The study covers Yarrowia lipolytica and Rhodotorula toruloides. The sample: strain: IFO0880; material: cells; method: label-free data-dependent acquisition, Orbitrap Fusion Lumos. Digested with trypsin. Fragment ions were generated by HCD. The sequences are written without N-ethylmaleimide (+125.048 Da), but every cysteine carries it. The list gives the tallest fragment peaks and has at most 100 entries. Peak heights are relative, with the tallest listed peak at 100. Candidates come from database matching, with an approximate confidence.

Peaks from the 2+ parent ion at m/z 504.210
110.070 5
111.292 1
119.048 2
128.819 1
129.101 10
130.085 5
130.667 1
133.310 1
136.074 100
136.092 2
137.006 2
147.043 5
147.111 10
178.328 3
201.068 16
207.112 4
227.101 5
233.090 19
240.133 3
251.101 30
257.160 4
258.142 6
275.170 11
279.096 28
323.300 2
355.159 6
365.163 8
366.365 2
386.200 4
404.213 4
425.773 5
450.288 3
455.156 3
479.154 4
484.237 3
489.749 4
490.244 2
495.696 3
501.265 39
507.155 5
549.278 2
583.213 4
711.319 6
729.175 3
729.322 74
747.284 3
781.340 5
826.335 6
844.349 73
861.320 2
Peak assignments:
y1 +K	147.111
y2 +Q	275.170
y3 +E	404.213
y4 +P	501.265
y5 +C	729.322
y5^2	365.163
y6 +D	844.349
b2 +YD	279.096
b3 +C	507.155
b6 +PEQ	861.320
y1-18	129.101
y1-17	130.085
y2-18	257.160
y2-17	258.142
y3-18	386.200
y4-17	484.237
y5-18	711.319
y6-18	826.335
a2	251.101
a3	479.154
p-17^2	495.696
internal PE	227.101
internal PEQ	355.159
internal CPE	455.156
internal CPEQ	583.213
imm Y	136.074
Proposed peptides:
1. YDCPEQK (very high, 99%)
Mods: only the fixed ones
Theoretical neutral mass: 1006.4066 Da
Explained intensity: 82%
Bonds covered: 6 of 6
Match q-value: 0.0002
Measured neutral mass: 1006.405 Da